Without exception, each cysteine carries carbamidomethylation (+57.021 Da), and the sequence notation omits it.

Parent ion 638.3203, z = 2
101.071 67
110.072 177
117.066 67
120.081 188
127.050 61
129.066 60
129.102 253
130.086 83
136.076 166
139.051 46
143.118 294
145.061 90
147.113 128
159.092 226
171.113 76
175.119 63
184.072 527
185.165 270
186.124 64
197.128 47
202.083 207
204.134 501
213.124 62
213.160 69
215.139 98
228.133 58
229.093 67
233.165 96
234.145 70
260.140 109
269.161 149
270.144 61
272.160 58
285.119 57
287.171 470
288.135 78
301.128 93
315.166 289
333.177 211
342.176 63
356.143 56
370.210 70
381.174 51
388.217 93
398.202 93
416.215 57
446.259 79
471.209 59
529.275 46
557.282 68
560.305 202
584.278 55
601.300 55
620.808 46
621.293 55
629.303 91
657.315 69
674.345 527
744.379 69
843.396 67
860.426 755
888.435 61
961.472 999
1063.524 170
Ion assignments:
147.113: y1 +K
204.134: y2 +G
333.177: y3 +E
446.259: y4 +L
560.305: y5 +N
674.345: y6 +N
860.426: y7 +W
961.472: y8 +T
145.061: b2 +GS
202.083: b3 +G
315.166: b4 +L
416.215: b5 +T
129.102: y1-H2O
130.086: y1-NH3
186.124: y2-H2O
657.315: y6-NH3
843.396: y7-NH3
529.275: y9-NH3^2
557.282: y10-H2O^2
601.300: y11-NH3^2
127.050: b2-H2O
184.072: b3-H2O
398.202: b5-H2O
584.278: b6-H2O
117.066: a2
287.171: a4
388.217: a5
143.118: int(GL-CO)
171.113: int(GL)
197.128: int(LT-H2O)
215.139: int(LT)
228.133: int(NL)
229.093: int(NN)
260.140: int(TW-CO)
272.160: int(GLT)
288.135: int(TW)
301.128: int(WN)
342.176: int(NNL)
159.092: immonium W
Peptide call: GSGLTWNNLEGK 0.99
Elemental formula: C55H86N16O19
Calculated monoisotopic mass: 1274.6255 Da
Precursor error: +0.4 ppm
Matched intensity: 76%
Cleavages seen: 10 of 11
From protein: Serotransferrin (tfa, B8JL43)
Position in protein: 429-440
Taxon: Danio rerio
Residues whose order the peaks leave open: G1-S2

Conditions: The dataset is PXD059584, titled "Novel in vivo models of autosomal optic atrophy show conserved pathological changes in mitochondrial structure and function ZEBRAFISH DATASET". Derived from Danio rerio. Sample conditions: material: larval heads. Digestion protease: trypsin. The data come from Q Exactive. Where isotope peaks gave a fragment's charge, it was converted to its singly charged m/z.